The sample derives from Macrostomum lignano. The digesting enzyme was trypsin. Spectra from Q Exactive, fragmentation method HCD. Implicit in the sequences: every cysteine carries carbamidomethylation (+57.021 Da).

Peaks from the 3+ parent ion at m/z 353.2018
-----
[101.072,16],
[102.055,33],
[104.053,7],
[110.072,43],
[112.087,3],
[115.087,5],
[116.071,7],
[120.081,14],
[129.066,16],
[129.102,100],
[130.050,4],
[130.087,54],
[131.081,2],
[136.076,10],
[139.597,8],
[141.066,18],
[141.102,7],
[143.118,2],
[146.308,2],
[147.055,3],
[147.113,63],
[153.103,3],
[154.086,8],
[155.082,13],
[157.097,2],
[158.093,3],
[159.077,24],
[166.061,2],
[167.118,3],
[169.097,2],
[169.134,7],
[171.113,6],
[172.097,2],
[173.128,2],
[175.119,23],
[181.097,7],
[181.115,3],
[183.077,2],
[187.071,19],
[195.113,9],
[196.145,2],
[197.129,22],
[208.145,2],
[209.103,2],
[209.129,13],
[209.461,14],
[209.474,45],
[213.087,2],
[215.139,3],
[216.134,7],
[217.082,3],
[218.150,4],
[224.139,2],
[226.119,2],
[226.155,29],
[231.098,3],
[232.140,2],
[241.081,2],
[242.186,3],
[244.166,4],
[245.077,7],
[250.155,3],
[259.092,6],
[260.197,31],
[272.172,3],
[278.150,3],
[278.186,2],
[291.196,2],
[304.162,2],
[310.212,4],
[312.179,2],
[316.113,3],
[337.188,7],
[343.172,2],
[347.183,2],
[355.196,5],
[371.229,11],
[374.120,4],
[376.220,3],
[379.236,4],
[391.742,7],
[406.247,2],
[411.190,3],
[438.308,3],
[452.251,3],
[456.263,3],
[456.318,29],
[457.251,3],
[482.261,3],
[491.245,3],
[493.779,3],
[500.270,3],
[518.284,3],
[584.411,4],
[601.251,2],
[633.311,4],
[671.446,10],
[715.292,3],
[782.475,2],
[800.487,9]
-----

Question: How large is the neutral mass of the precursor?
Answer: The calculation (m/z − 1.00728) × 3 returns 1056.584 Da.

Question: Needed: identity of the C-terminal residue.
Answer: Lysine (K)

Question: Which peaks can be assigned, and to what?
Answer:
101.07	a2
102.06	imm(E)
129.07	b2
129.10	y1-H2O
130.09	y1-NH3
147.11	y1
242.19	y2-H2O
260.20	y2
310.21	internal-PVL
316.11	internal-GEE
391.74	y7-H2O^2
438.31	y4-H2O
456.26	y8-H2O^2
456.32	y4
493.78	y9^2
584.41	y5
671.45	y6
782.48	y7-H2O
800.49	y7

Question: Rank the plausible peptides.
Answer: AGEESKPVLK
Chance of being right: 99%

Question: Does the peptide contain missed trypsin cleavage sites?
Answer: No, none.